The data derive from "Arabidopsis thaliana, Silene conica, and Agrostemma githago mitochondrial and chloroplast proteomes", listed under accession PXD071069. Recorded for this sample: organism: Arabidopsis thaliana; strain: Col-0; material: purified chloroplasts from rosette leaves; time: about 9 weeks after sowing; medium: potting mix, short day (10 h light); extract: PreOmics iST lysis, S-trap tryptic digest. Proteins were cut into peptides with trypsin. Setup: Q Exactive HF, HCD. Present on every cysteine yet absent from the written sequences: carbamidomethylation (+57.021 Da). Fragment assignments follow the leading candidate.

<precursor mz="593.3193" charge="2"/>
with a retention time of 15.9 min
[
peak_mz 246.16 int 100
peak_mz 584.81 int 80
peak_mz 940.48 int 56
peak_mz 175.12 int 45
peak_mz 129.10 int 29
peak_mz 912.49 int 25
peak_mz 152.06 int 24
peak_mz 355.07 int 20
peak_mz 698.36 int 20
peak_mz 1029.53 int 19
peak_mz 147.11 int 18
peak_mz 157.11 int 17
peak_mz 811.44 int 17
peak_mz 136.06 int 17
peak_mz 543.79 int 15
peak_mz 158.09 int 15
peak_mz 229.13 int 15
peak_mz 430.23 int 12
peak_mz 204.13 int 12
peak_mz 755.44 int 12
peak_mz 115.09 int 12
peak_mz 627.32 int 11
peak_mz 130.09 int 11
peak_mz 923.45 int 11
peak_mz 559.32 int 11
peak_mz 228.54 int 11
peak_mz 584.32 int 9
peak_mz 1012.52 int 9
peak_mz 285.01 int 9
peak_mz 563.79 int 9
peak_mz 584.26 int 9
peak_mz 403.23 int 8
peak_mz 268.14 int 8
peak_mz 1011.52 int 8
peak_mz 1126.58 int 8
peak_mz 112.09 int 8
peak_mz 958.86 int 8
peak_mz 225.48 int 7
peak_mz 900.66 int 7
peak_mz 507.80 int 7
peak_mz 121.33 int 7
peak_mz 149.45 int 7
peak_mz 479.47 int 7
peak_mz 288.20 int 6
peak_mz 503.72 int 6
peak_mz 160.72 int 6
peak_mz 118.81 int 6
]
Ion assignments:
y1 +R: 175.12
y2 +A: 246.16
y5 +AIE: 559.32
y9: 1029.53
b5: 627.32
b6 +A: 698.36
b7 +I: 811.44
b8 +E: 940.48
b9 +A: 1011.52
y1-H2O: 157.11
y1-NH3: 158.09
y2-NH3: 229.13
b2-NH3: 268.14
b8-NH3: 923.45
a8: 912.49
prec-H2O(2+): 584.32
prec-NH3(2+): 584.81
immonium R-NH3: 112.09
b9 iso1: 1012.52
Best match: RQVNEAIEAR
Probability correct: 99%
Modified residues: none
Molecular formula: C48H84N18O17
Precursor mass error: -1.8 ppm
Matched intensity: 61%
Residues whose order the peaks leave open: Q2-E5